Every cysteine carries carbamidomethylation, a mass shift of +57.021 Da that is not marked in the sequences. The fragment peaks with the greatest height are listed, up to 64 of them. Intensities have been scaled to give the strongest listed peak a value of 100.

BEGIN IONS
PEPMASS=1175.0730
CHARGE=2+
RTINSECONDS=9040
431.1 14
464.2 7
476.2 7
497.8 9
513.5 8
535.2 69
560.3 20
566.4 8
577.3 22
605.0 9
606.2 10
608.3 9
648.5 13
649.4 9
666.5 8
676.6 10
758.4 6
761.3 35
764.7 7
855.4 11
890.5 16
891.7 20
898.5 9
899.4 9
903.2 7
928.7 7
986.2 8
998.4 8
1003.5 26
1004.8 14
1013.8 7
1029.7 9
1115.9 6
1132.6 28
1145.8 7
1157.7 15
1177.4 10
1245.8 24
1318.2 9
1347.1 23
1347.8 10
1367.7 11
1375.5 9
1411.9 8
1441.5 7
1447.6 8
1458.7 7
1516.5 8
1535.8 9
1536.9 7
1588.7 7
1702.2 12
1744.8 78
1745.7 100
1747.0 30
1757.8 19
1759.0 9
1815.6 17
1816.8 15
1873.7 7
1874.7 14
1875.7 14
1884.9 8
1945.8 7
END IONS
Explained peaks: 535.2 = y5; 648.5 = y6 +L; 761.3 = y7 +L; 890.5 = y8 +E; 1003.5 = y9 +L; 1132.6 = y10 +E; 1245.8 = y11 +L; 1744.8 = y15; 476.2 = b5; 1588.7 = b14; 431.1 = y4-17; 928.7 = y16-18^2; 577.3 = a6; 1745.7 = y15 isotope
Top candidate: AGEFAEPICELELELLSGDTR 90%
Modifications: only the fixed ones
Elemental formula: C101H161N25O37S
Error: +4.6 ppm
Explained intensity: 45%
From protein: Inorganic triphosphatase (ygiF, P30871)
Position in protein: 149-169
Neutral mass: 2348.131 Da
Order not shown by the fragments: A1-A5, P7-E10, S17-R21

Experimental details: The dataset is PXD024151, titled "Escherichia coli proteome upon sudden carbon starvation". Biological source: Escherichia coli. Experimental condition: material: cells. Digested with trypsin. Instrument: LTQ Orbitrap Elite, CID. Fragments were measured at unit resolution, so match them within 0.5 m/z.